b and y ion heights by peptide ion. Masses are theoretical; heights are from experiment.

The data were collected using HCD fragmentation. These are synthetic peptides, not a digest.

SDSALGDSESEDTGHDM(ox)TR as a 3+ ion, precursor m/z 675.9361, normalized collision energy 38
175.119	371	y1+
203.066	999	b2+
212.105	101	y3++
276.167	177	y2+
290.098	611	b3+
338.148	96	y5++
361.135	268	b4+
417.182	116	y7++
423.202	227	y3+
474.219	252	b5+
538.229	230	y4+
539.217	161	y9++
582.733	216	y10++
690.770	225	y12++
732.309	401	y6+
744.790	130	b15++
776.794	300	y14++
833.336	543	y15++
833.357	543	y7+
948.384	358	y8+
949.375	234	b10+
1077.427	194	y9+
1164.459	297	y10+

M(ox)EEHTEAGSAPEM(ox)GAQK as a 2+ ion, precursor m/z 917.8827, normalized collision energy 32
275.171	746	y2+
277.085	768	b2+
543.187	642	b4+
644.234	619	b5+
715.322	699	y14++
773.277	709	b6+
776.361	955	y7+
844.314	824	b7+
991.451	999	y10+
1059.405	802	b10+
1292.579	875	y13+

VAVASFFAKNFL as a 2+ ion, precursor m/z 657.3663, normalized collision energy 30
132.102	123	y1+
171.113	999	b2+
270.181	596	b3+
279.170	140	y2+
341.218	142	b4+
370.211	8	y6++
393.213	23	y3+
428.250	39	b5+
443.745	10	y7++
518.285	29	b10++
521.308	250	y4+
575.319	56	b6+
591.819	31	b11++
592.345	239	y5+
722.387	91	b7+
739.414	259	y6+
793.424	51	b8+
886.482	161	y7+
921.519	52	b9+
973.514	281	y8+
1035.562	193	b10+
1044.551	261	y9+
1143.620	98	y10+
1182.631	49	b11+
1214.657	41	y11+

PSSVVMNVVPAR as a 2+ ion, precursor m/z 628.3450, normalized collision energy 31
175.119	80	y1+
185.092	280	b2+
246.156	20	y2+
272.124	295	b3+
343.209	772	y3+
371.193	468	b4+
393.718	10	y7++
442.277	457	y4+
470.261	292	b5+
541.346	193	y5+
601.301	63	b6+
655.389	517	y6+
715.344	41	b7+
786.429	999	y7+
814.413	68	b8+
885.497	834	y8+
913.481	43	b9+
984.566	163	y9+
1071.598	362	y10+
1158.630	271	y11+